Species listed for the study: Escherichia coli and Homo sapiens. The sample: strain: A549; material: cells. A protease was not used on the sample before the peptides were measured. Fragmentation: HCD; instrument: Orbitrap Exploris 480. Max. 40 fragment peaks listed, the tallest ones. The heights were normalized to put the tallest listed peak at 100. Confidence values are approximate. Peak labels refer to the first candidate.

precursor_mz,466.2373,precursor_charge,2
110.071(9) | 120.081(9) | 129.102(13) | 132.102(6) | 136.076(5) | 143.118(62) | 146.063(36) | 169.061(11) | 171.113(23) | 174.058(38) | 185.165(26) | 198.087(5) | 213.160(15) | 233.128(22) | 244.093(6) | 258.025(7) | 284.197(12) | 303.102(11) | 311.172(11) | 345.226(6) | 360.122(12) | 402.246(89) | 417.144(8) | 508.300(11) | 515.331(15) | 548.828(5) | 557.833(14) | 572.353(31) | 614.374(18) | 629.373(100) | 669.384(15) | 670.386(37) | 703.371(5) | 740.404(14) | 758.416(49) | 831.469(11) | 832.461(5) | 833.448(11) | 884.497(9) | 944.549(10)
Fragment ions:
a1 146.063
y2-H2O 171.113
b1 174.058
int EGG 244.093
b2 303.102
y3 345.226
b3 360.122
y4 402.246
b4 417.144
y5 515.331
y6 572.353
y7 629.373
y8-H2O 740.404
y8 758.416
Match: (ac)-MEGGLGRAV, 0.99
Chemical formula: C38H66N12O13S; Calculated monoisotopic mass: 930.4593 Da; Error: +0.8 ppm; Matched intensity: 55%; Cleavages seen: 6 of 8; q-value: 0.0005; Neutral mass: 930.460 Da; Residues whose order the peaks leave open: R7-V9